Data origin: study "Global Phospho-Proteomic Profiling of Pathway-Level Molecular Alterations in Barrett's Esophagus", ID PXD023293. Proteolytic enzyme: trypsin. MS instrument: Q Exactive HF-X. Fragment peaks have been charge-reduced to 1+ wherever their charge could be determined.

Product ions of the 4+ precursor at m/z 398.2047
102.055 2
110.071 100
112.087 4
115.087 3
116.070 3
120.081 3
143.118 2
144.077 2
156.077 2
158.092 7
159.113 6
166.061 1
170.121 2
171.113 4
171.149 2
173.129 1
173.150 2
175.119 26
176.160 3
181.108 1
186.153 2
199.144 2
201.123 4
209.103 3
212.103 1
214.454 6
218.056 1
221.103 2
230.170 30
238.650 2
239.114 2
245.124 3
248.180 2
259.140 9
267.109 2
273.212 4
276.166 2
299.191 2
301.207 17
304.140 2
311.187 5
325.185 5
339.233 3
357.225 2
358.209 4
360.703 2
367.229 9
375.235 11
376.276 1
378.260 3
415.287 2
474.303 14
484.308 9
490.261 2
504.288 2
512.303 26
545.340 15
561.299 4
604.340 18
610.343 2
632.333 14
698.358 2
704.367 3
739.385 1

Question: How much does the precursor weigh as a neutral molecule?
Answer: A neutral mass of 1588.790 Da follows from (m/z − 1.00728) × 4.

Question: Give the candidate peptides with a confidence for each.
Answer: (tmt)-HHEASTHADISR
How sure: confident
Other candidates: none

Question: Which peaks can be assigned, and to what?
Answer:
102.055 immonium E
110.071 immonium H
112.087 immonium R-NH3
158.092 y1-NH3
173.129 internal IS-CO
175.119 y1
181.108 internal HA-CO
201.123 internal IS
209.103 internal HA
221.103 internal TH-H2O
230.170 cleaved tag
239.114 internal TH
245.124 y2-NH3
267.109 internal HE
339.233 a1
357.225 y3-H2O
358.209 y3-NH3
367.229 b1
375.235 y3
490.261 y4
504.288 b2
561.299 y5
698.358 y6
704.367 b4

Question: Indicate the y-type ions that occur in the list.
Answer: y1, y3, y4, y5 and y6.